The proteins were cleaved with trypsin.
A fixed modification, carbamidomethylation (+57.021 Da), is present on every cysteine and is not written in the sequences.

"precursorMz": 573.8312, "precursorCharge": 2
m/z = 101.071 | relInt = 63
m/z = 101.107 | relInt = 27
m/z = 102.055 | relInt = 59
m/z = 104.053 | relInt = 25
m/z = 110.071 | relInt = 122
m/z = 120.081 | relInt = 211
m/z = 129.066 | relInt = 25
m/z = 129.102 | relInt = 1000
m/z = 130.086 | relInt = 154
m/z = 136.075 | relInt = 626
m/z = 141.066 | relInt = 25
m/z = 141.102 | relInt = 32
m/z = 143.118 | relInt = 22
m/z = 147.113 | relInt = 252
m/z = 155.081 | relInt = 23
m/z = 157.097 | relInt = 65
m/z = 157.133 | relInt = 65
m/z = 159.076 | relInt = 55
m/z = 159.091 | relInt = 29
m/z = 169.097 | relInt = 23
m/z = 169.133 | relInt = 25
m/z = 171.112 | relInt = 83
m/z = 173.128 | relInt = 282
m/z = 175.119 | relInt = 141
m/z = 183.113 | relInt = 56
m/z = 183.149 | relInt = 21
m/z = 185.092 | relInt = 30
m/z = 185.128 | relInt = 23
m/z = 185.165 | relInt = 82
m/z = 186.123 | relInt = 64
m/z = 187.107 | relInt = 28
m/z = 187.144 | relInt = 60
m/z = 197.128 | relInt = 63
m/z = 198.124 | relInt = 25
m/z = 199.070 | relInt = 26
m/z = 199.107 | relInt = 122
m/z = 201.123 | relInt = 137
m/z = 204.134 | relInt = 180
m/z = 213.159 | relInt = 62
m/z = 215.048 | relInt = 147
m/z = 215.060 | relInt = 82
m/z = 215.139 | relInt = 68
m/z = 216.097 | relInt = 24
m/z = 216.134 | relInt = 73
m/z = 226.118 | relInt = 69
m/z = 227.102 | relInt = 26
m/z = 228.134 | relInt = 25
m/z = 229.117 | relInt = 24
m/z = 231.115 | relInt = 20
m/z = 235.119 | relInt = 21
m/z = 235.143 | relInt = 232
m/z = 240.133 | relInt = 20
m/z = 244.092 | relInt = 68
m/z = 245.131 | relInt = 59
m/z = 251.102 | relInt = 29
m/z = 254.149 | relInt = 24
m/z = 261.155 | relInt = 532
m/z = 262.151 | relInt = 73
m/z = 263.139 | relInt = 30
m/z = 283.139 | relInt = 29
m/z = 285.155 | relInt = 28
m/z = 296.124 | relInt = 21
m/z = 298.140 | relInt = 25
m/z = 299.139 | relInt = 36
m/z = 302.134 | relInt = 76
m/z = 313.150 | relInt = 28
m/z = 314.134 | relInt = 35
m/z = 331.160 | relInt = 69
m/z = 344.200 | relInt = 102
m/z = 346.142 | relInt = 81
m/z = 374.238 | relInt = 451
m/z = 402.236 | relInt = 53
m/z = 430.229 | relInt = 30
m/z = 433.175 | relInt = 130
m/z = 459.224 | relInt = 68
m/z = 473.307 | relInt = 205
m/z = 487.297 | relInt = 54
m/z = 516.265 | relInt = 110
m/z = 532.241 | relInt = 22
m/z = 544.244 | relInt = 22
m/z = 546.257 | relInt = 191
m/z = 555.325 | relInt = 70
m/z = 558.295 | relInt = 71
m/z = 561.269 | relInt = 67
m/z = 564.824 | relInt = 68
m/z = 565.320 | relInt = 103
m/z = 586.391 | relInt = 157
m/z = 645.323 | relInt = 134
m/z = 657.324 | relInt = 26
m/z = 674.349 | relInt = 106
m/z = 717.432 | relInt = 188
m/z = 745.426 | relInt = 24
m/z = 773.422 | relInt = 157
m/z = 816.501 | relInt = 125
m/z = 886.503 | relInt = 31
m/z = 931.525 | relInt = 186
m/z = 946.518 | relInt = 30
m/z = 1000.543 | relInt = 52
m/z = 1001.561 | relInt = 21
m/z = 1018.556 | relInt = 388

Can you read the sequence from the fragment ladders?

The precursor m/z of 573.8312 at charge 2+ translates to a neutral mass of 1145.648 Da.

Series: y; read from: C-terminus; start: water plus a proton (19.018):
y1 147.113: +128.095 = K
y2 204.134: +57.021 = G
y3 261.155: +57.021 = G
y4 374.238: +113.083 = L/I
y5 473.307: +99.069 = V
y6 586.391: +113.084 = L/I
y? 1018.556: +432.165 = a gap that this step does not resolve
The last y ion falls 128.10 short of MH+, which corresponds to K

b fragments, read from the N-terminus, starting with one proton (1.007):
b? 561.269: +560.262 = a gap that this step does not resolve
b? 674.349: +113.080 = L/I
b? 773.422: +99.073 = V
b? 886.503: +113.081 = L/I
b? 1000.543: +114.040 = a gap consistent with N, or G + G
Delta mass, final b ion to full peptide (MH+ minus water): 128.10 = K

Together the steps give K[432.165 Da]LVLGGK, with each open stretch written as its mass. Each L may be isoleucine.

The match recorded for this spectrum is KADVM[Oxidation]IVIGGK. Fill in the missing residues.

ADVM[Oxidation] weighs 432.168, for the gap of 432.165.
Peptide mass: 1145.648 Da (calculated).

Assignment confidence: 99%
Peak annotations:
147.113,y1
204.134,y2
261.155,y3
374.238,y4
473.307,y5
586.391,y6
1018.556,y10
561.269,b5
674.349,b6
773.422,b7
886.503,b8
1000.543,b10
129.102,y1-H2O
130.086,y1-NH3
186.123,y2-H2O
187.107,y2-NH3
183.113,b2-NH3
298.140,b3-NH3
544.244,b5-NH3
657.324,b6-NH3
101.107,a1
745.426,a7
564.824,parent-H2O++
565.320,parent-NH3++
228.134,int. IGG
433.175,int. ADVM[Oxidation]
104.053,imm(M)